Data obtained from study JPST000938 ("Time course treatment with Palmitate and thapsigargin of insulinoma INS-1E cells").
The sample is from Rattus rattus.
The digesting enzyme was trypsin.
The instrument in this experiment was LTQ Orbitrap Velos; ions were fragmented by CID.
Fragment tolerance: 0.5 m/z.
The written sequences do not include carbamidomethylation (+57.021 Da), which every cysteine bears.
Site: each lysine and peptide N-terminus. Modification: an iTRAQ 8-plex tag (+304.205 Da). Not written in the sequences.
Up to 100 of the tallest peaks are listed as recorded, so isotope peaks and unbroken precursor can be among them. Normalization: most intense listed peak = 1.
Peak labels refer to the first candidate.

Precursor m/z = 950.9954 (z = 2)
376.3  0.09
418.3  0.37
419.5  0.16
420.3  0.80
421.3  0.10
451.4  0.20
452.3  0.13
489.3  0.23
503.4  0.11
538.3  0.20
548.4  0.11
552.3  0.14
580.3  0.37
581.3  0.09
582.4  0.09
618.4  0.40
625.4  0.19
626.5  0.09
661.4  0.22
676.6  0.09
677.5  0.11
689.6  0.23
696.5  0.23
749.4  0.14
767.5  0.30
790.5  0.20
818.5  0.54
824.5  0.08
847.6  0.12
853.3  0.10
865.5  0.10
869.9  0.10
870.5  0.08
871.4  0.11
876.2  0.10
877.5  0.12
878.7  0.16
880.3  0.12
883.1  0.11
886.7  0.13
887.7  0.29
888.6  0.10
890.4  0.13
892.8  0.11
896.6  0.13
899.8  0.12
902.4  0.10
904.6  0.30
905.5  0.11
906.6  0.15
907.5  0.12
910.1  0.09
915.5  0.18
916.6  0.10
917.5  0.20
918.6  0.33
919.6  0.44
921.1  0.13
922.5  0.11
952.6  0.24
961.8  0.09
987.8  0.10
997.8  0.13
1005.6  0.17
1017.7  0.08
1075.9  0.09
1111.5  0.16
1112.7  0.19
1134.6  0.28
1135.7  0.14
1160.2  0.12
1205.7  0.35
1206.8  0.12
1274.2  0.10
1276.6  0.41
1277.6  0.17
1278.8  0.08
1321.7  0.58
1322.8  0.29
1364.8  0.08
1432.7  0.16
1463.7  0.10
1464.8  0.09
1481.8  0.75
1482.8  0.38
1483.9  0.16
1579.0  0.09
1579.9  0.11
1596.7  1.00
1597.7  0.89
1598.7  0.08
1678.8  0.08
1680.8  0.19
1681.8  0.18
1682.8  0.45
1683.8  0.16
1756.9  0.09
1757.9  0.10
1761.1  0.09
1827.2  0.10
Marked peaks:
451.4	y1 +K
538.3	y2 +S
625.4	y3 +S
696.5	y4 +A
767.5	y5 +A
896.6	y6 +E
1321.7	y10
661.4	y10^2
1481.8	y11 +C
420.3	b1 +D
580.3	b2 +C
677.5	b3 +P
790.5	b4 +L
904.6	b5 +N
1005.6	b6 +T
1134.6	b7 +E
1205.7	b8 +A
1276.6	b9 +A
1432.7	b11-H2O
552.3	a2
421.3	b1 iso1
581.3	b2 iso1
626.5	y3 iso1
905.5	b5 iso1
1135.7	b7 iso1
1206.8	b8 iso1
1277.6	b9 iso1
1322.8	y10 iso1
1482.8	y11 iso1
Proposed sequence: DCPLNTEAASSK [99%]
PTMs: only the fixed ones | Chemical formula: C65[13C]14H133N21[15N]2O28S | Precursor error: -3.1 ppm | Explained intensity: 38% | Bond coverage: 11 of 11 | From protein: AP-1 complex subunit beta-1 (Ap1b1, P52303)